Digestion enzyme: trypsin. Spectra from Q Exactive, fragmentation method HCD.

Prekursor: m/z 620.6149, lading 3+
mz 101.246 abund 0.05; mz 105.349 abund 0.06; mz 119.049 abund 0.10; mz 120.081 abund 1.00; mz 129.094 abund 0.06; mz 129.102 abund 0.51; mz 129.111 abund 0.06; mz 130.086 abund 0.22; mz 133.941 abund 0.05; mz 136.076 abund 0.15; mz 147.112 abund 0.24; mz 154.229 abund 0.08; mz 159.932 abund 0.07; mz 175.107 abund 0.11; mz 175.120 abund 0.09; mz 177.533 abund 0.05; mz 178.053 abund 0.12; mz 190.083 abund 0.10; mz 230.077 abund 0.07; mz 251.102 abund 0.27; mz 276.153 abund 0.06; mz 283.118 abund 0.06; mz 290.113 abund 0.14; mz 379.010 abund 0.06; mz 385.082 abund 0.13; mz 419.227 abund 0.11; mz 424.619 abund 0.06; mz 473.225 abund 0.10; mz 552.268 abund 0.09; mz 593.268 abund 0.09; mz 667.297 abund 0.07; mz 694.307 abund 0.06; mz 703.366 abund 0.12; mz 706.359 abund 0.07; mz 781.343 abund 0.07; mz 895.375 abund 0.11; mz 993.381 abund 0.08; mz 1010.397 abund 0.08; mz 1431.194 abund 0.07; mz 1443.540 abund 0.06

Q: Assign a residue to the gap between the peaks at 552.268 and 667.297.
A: It works out to 115.029, which fits aspartate (D) (residue mass 115.027).

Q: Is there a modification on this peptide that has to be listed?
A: Negative.

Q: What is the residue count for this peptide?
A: Residues: 16.

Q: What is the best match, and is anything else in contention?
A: TTKPTSSFDNNDFEEK (confidence 99%)

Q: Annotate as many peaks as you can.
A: 120.081 = immonium F | 129.102 = y1-18 | 147.112 = y1 | 130.086 = y1-17 | 703.366 = b7 | 895.375 = y7 | 175.107 = a2 | 552.268 = y4 | 993.381 = y8-17 | 1010.397 = y8 | 230.077 = internal DN | 667.297 = y5 | 781.343 = y6 | 276.153 = y2

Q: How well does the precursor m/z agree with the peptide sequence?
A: Error +0.4 ppm vs. calculated m/z 620.6146.

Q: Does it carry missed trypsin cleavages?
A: No site was missed.

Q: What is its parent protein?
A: WD40 repeat-containing protein (DDB_G0293070, Q54CB5, Dictyostelium discoideum), residues 47 to 62.